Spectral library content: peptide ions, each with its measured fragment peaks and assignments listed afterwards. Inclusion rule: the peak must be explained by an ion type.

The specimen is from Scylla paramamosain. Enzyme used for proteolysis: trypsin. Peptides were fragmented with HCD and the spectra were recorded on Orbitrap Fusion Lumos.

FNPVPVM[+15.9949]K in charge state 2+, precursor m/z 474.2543
'120.0808' '9999' [immonium F]
'129.1023' '3728' [y1-H2O]
'130.0863' '1213' [y1-NH3]
'147.1128' '2534' [y1]
'230.1499' '1749' [y2-CH4SO]
'245.0920' '2016' [b2-NH3]
'262.1187' '2038' [b2]
'294.1480' '3769' [y2]
'344.1637' '1670' [internal PVM[+15.9949]]
'393.2163' '685' [y3]
'426.2708' '6821' [y4-CH4SO]
'490.2690' '7821' [y4]
'622.3926' '879' [y6-CH4SO]
'686.3902' '1385' [y6]
Confidence: very strong

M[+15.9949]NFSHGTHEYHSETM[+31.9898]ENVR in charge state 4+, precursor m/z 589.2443
'102.0549' '598' [immonium E]
'110.0713' '9999' [immonium H]
'120.0808' '1897' [immonium F]
'136.0756' '832' [immonium Y]
'158.0923' '587' [y1-NH3]
'175.1187' '3247' [y1]
'195.0876' '774' [internal HG]
'197.1030' '662' [internal SH-CO]
'198.0872' '545' [b2-CH4SO]
'225.0980' '1878' [internal SH]
'239.1134' '555' [internal TH]
'262.0853' '595' [b2]
'267.1083' '594' [internal HE]
'273.1347' '725' [internal YH-CO]
'274.1869' '1006' [y2]
'296.1352' '769' [internal HGT]
'301.1291' '1212' [internal YH]
'371.2035' '867' [y3-NH3]
'388.2300' '2306' [y3]
'412.1611' '694' [internal HEY-H2O]
'425.1778' '1089' [internal GTHE]
'430.1726' '581' [internal HEY]
'499.2617' '763' [y4-H2O]
'517.2720' '3022' [y4]
'567.7458' '906' [y9++]
'649.2726' '1205' [y10++]
'680.3021' '2170' [y5]
'781.3497' '4377' [y6]
'861.3641' '890' [y14++]
'861.8616' '1045' [y14++ 13C]
'892.3795' '973' [y7-H2O]
'910.3923' '2313' [y7]
'979.4124' '1033' [y8-H2O]
'997.4244' '5126' [y8]
'1134.4825' '1467' [y9]
'1297.5469' '1009' [y10]
Confidence: strong